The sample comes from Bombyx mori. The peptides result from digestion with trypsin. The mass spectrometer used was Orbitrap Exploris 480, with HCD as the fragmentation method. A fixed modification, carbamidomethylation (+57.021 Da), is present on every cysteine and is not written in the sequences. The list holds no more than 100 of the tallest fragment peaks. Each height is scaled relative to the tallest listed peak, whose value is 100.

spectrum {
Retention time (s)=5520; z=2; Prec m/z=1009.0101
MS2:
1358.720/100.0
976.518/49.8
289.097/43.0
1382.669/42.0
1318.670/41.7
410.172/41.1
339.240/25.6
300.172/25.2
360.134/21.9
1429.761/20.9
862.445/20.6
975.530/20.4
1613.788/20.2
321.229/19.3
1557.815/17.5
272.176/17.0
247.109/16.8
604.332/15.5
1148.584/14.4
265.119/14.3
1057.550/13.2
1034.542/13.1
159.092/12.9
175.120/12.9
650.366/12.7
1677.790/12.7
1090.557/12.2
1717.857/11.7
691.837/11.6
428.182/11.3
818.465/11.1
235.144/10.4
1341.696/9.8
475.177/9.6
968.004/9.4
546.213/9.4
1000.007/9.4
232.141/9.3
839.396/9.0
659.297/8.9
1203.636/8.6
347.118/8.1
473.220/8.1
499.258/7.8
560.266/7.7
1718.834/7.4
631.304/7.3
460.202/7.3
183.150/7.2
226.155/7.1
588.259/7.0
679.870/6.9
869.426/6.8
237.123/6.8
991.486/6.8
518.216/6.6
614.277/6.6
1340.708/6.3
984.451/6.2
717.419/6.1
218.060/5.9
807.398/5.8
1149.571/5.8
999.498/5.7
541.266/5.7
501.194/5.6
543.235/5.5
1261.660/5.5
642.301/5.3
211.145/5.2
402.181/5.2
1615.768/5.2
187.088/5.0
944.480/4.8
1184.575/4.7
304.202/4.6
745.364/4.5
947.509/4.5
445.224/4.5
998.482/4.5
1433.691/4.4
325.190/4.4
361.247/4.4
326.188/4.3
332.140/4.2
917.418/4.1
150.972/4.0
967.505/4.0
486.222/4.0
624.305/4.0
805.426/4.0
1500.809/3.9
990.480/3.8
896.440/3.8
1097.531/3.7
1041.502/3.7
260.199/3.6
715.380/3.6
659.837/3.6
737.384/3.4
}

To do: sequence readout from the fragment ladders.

Given a precursor m/z of 1009.0101 and a charge of 2+, the neutral mass equals 2016.006 Da.

The y ladder begins at 19.018 (water plus a proton) and is read from the C-terminus:
y2 260.199: +241.181 = a gap consistent with K + L/I
y3 361.247: +101.048 = T
y5 604.332: +243.085 = a gap consistent with D + Q, or E + N, or G + W
y6 717.419: +113.087 = L/I
y7 818.465: +101.046 = T
y8 947.509: +129.044 = E
y9 1034.542: +87.033 = S
y10 1148.584: +114.042 = N
y11 1261.660: +113.076 = L/I
y12 1358.720: +97.060 = P
y13 1429.761: +71.041 = A
y14 1500.809: +71.048 = A
y15 1557.815: +57.006 = G
y16 1717.857: +160.042 = C(+57.02)
From the last y ion to the whole peptide (MH+): 299.16 = a gap consistent with L/I + W

Take a proton (1.007) as the start and read the b series from the N-terminus:
b2 300.172: +299.165 = a gap consistent with L/I + W
b3 460.202: +160.030 = C(+57.02)
b? 588.259: +128.057 = a gap consistent with Q, or A + G
b? 659.297: +71.038 = A
b? 869.426: +210.129 = a gap consistent with L/I + P

What the steps support is [299.165 Da]CGAAPLNSETL[243.085 Da]T[241.181 Da]; they leave the rest open. L is written for L/I.

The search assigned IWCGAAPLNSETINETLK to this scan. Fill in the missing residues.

299.165 Da is IW, whose residues add up to 299.163.
243.085 Da is NE, whose residues add up to 243.086.
241.181 Da is LK, whose residues add up to 241.179.
Total: 2015.999 Da calculated, 2016.006 Da from the precursor.

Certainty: 0.99
Peak labels: W immonium (159.09); y(2) (260.20); a(2) (272.18); int(CGA) (289.10); b(2) (300.17); int(PLN) (325.19); int(CGAA) (360.13); y(3) (361.25); b(3) (460.20); int(WCGA) (475.18); int(PLNSE) (541.27); a(5) (560.27); b(5) (588.26); y(5) (604.33); a(6) (631.30); b(6) (659.30); y(12)++ (679.87); y(13)++ (715.38); y(6) (717.42); y(7) (818.47); b(8) (869.43); y(8) (947.51); precursor-H2O++ (1000.01); y(9) (1034.54); y(10) (1148.58); y(11) (1261.66); y(12)-H2O (1340.71); y(12)-NH3 (1341.70); y(12) (1358.72); y(13) (1429.76); y(14) (1500.81); y(15) (1557.82); y(16) (1717.86)